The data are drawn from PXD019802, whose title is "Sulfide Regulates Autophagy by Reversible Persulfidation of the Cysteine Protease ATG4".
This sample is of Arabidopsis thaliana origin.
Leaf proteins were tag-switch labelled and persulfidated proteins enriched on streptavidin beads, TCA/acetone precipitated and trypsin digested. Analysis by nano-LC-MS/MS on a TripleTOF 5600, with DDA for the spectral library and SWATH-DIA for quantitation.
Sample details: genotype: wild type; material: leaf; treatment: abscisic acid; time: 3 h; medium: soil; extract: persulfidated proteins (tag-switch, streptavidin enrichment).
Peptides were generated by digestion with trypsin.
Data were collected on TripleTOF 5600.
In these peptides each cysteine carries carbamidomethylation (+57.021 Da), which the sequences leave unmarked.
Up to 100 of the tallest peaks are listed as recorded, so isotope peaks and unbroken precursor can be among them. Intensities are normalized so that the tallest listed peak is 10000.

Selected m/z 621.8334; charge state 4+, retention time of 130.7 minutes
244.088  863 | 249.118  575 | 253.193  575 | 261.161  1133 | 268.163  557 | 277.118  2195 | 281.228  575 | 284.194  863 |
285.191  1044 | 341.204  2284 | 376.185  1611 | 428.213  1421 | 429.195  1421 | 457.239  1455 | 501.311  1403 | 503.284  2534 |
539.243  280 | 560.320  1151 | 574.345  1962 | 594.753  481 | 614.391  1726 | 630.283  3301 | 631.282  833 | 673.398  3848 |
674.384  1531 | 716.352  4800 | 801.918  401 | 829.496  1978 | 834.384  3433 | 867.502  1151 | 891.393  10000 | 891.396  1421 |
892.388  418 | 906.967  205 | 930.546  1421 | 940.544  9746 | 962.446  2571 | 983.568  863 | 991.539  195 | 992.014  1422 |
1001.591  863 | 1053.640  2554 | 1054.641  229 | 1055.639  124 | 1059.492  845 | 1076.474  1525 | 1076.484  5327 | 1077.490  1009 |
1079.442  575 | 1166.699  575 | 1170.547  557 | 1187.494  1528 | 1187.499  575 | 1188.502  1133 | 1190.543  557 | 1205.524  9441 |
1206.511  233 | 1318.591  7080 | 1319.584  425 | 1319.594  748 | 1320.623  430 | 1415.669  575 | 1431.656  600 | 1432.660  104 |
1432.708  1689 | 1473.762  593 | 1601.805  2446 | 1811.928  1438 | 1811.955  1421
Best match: LLFEVAPLGLLIENAGGFSSDGHK
Certainty: high, 99%
Mods: none
Formula: C114H178N28O34
Calculated monoisotopic mass: 2483.3060 Da
Precursor mass error: -0.6 ppm
Explained intensity: 56%
Backbone bonds with an ion: 12 of 23
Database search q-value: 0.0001
Residues the ladder does not order: L1-E4, V5-A6, P7-L8, G17-F18, S19-K24
Ions assigned: 630.283 -> y6, 834.384 -> y8, 891.396 -> y9, 962.446 -> y10, 1076.474 -> y11, 1205.524 -> y12, 1318.591 -> y13, 716.352 -> y14^2+, 1601.805 -> y16, 1811.928 -> y18, 991.539 -> y20^2+, 503.284 -> b4, 673.398 -> b6, 940.544 -> b9, 1053.640 -> b10, 1166.699 -> b11, 1187.499 -> y12-H2O, 1188.502 -> y12-NH3, 594.753 -> y12-NH3^2+, 261.161 -> LF internal, 277.118 -> FE internal, 376.185 -> FEV internal, 428.213 -> IENA internal, 631.282 -> y6 M+1, 1054.641 -> b10 M+1, 1055.639 -> b10 M+2, 1319.584 -> y13 M+1, 1319.594 -> y13 M+1